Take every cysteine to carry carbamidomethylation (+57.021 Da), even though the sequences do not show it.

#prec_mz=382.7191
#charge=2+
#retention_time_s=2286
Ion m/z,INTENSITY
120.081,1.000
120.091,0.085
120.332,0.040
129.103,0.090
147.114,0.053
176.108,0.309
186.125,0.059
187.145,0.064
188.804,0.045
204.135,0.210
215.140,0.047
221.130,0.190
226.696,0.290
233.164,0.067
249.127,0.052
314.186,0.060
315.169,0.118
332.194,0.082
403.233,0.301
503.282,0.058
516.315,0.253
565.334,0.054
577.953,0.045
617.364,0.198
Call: FTIAQGK [0.99]
Mods: none; Molecular formula: C35H57N9O10; Precursor mass error: +1.1 ppm; Explained intensity: 74%; Bonds covered: 6 of 6; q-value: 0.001; Observed mass: 763.424 Da
Peak assignments:
y1 +K	147.114
y2 +G	204.135
y3 +Q	332.194
y4 +A	403.233
y5 +I	516.315
y6 +T	617.364
b2 +FT	249.127
y1-18	129.103
y2-18	186.125
y3-18	314.186
y3-17	315.169
a2	221.130
int TI-28	187.145
int TI	215.140
imm. F	120.081

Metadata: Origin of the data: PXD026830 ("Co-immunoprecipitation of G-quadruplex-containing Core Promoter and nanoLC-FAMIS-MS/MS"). Organism of origin: Homo sapiens. Conditions of this sample: strain: HEK293T; material: nuclear extract; extract: pull-down with biotinylated G4-containing core promoter DNA; treatment: vehicle (DMSO). The proteins had been digested by trypsin. These are HCD spectra acquired on Orbitrap Exploris 480.